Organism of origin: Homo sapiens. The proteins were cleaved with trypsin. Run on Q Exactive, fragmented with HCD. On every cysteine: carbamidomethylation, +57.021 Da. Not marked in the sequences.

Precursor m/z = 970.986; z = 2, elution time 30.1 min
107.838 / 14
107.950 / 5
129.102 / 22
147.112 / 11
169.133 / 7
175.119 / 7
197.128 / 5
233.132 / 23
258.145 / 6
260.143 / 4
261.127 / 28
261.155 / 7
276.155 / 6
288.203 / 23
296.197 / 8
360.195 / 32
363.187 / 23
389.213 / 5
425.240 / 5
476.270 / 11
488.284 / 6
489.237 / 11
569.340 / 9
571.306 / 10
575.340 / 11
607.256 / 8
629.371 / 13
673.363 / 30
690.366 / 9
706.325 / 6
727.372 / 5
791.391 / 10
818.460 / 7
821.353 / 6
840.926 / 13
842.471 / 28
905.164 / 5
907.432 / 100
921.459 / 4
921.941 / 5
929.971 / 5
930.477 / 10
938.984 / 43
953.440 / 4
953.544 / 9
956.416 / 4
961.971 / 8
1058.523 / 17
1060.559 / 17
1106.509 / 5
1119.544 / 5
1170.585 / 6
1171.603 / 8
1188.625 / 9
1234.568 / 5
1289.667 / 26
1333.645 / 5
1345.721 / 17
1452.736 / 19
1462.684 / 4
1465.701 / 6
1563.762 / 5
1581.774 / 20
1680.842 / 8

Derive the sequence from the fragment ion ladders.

Converting the precursor at m/z 970.986 (2+) to neutral mass gives 1939.957 Da.

y ions, from the C-terminus, starting at water plus a proton (19.018):
y1 147.112: +128.094 = K
y2 276.155: +129.043 = E
y3 363.187: +87.032 = S
y4 476.270: +113.083 = L/I
y5 575.340: +99.070 = V
y6 690.366: +115.026 = D
y7 818.460: +128.094 = K
y9 1060.559: +242.099 = maybe N + Q; order not shown
y10 1188.625: +128.066 = Q
y11 1289.667: +101.042 = T
y12 1452.736: +163.069 = Y
y13 1581.774: +129.038 = E
y14 1680.842: +99.068 = V
From the final y ion to the whole peptide (MH+): 260.12 = maybe L/I + M(+15.99), or P + Y; order not shown

We read the b series from the N-terminus, starting from a proton (1.007):
b2 261.127: +260.120 = maybe L/I + M(+15.99), or P + Y; order not shown
b3 360.195: +99.068 = V
b4 489.237: +129.042 = E
b? 1465.701: +976.464 = an unresolved gap

Reading, N- to C-terminus: [260.120 Da]VEYTQ[242.099 Da]KDVLSEK (unresolved stretches are given as masses). L is written for L/I.

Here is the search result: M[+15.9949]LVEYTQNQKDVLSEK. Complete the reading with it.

Gap 260.120 -> M[+15.9949]L (260.119)
Gap 242.099 -> NQ (242.102)
Its calculated mass is 1939.956 Da, and the precursor gives 1939.957.

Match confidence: secure, 99%
Marked peaks:
129.102  y1-H2O
147.112  y1
197.128  b2-CH4SO
233.132  a2
258.145  y2-H2O
261.127  b2
276.155  y2
296.197  b3-CH4SO
360.195  b3
363.187  y3
425.240  b4-CH4SO
476.270  y4
489.237  b4
575.340  y5
690.366  y6
791.391  y13++
818.460  y7
840.926  y14++
938.984  parent-CH4SO++
961.971  parent-H2O++
1060.559  y9
1171.603  y10-NH3
1188.625  y10
1234.568  b10-NH3
1289.667  y11
1452.736  y12
1465.701  b12
1563.762  y13-H2O
1581.774  y13
1680.842  y14
Looks chimeric with: MSMKEVDEQM[+15.9949]LNVQNK (2+), giving y2 261.155, y3 389.213, y4 488.284, b5 607.256, b6 706.325, b7 821.353, y9 1119.544, y11 1333.645, y12 1462.684